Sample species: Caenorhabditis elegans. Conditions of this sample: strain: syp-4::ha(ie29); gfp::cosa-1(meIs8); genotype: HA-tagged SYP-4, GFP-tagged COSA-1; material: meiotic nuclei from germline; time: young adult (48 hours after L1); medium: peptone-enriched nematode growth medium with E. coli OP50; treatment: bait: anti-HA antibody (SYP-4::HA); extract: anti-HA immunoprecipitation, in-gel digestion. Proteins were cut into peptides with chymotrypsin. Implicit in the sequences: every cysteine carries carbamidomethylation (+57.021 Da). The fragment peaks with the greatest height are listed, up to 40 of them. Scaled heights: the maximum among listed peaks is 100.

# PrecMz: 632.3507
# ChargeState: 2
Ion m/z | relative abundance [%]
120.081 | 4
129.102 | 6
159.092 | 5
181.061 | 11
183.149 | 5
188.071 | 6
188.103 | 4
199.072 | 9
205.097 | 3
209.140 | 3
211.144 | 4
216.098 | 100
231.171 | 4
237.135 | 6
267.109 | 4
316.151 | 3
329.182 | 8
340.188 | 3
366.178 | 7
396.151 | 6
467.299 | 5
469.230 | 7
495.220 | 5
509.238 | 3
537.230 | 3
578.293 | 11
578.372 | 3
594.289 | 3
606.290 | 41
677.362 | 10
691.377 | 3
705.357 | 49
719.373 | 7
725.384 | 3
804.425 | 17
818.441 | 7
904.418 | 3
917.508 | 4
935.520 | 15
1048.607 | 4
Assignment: SQLPIEEHVVL (0.99)
Modifications: none; Elemental formula: C57H94N14O18; Precursor error: -0.2 ppm; Intensity explained: 69%; Bonds covered: 5 of 10; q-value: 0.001; From protein: [acyl-carrier-protein] S-malonyltransferase (mcat-1, Q8ITY6); Species: Caenorhabditis elegans; Observed mass: 1262.687 Da; Order not shown by the fragments: S1-Q2, P4-I5, H8-V9, V10-L11
Annotation: 231.171 (y2), 467.299 (y4), 725.384 (y6), 935.520 (y8), 1048.607 (y9), 216.098 (b2), 329.182 (b3), 917.508 (y8-18), 199.072 (b2-17), 188.103 (a2), 340.188 (int(PIE)), 366.178 (int(EHV)), 396.151 (int(EEH)), 469.230 (int(PIEE)), 495.220 (int(EEHV)), 509.238 (int(IEEH)), 606.290 (int(PIEEH)), 705.357 (int(PIEEHV))